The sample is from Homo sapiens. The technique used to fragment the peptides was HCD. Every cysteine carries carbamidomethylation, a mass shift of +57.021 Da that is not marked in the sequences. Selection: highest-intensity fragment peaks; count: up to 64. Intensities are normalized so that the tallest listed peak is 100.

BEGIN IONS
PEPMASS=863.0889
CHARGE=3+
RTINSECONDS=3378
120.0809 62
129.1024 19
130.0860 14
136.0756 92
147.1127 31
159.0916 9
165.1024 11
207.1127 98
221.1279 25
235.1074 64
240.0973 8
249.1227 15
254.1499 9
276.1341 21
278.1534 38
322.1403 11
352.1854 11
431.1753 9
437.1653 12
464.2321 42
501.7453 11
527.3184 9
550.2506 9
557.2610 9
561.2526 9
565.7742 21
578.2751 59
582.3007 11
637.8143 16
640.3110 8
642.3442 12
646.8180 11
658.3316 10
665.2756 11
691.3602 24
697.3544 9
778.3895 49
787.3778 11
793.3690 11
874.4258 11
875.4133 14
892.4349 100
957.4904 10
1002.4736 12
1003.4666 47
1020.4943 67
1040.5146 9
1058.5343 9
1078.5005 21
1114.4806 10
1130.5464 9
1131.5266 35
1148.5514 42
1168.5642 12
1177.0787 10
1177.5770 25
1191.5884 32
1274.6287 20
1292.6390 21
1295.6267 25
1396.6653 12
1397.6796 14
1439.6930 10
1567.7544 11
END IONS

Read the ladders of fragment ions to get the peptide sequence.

The precursor is at m/z 863.0889, its charge is 3+, and its neutral mass is 2586.245 Da.

y series read C-terminus first; origin at water plus a proton (19.018):
y1 147.1127: +128.0949 = K
y2 278.1534: +131.0407 = M
y3 464.2321: +186.0787 = W
y4 578.2751: +114.0430 = N
y5 691.3602: +113.0851 = L/I
y6 778.3895: +87.0293 = S
y8 1020.4943: +242.1048 = maybe N + Q; order not shown
y9 1148.5514: +128.0571 = Q
y10 1295.6267: +147.0753 = F
y11 1396.6653: +101.0386 = T
MH+ - last y ion: 1190.59 = unidentified residues

Here is the b series, read from the N-terminus and starting from a proton (1.007):
b2 235.1074: +234.1001 = maybe A + Y, or F + S, or H + P; order not shown
b3 322.1403: +87.0329 = S
b4 437.1653: +115.0250 = D
b5 550.2506: +113.0853 = L/I
b6 665.2756: +115.0250 = D
b7 793.3690: +128.0934 = K
b8 892.4349: +99.0659 = V
b? 1078.5005: +186.0656 = maybe W, or A + D, or E + G; order not shown
b? 1191.5884: +113.0879 = L/I
b? 1292.6390: +101.0506 = T
b? 1439.6930: +147.0540 = F
b? 1567.7544: +128.0614 = Q

From these steps alone: [gap 234.1001]SDLDKV[gap 186.0656]LTFQ[gap 242.1048]SLNWMK. Mass does not tell L from I, so L stands for either.

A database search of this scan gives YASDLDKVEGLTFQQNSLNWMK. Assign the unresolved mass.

YA accounts for the 234.1001 gap (calc. 234.100).
EG accounts for the 186.0656 gap (calc. 186.064).
QN accounts for the 242.1048 gap (calc. 242.102).
The peptide's calculated mass is 2586.242 Da.

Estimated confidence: near certain, 99%
Marked peaks:
  120.0809 Imm-F
  129.1024 y1-H2O
  130.0860 y1-NH3
  136.0756 Imm-Y
  147.1127 y1
  159.0916 Imm-W
  207.1127 a2
  221.1279 internal TF-CO
  235.1074 b2
  249.1227 internal TF
  276.1341 internal FQ
  278.1534 y2
  322.1403 b3
  431.1753 internal SDLD
  437.1653 b4
  464.2321 y3
  501.7453 y8-H2O^2
  550.2506 b5
  561.2526 y4-NH3
  565.7742 y9-H2O^2
  578.2751 y4
  637.8143 b12-H2O^2
  646.8180 b12^2
  665.2756 b6
  691.3602 y5
  778.3895 y6
  793.3690 b7
  874.4258 b8-H2O
  875.4133 b8-NH3
  892.4349 b8
  1002.4736 y8-H2O
  1003.4666 b9-H2O
  1020.4943 y8
  1078.5005 b10
  1130.5464 y9-H2O
  1131.5266 y9-NH3
  1148.5514 y9
  1168.5642 y20-NH3^2
  1177.0787 y20^2
  1177.5770 y20^2 iso1
  1191.5884 b11
  1274.6287 b12-H2O
  1292.6390 b12
  1295.6267 y10
  1396.6653 y11
  1397.6796 y11 iso1
  1439.6930 b13
  1567.7544 b14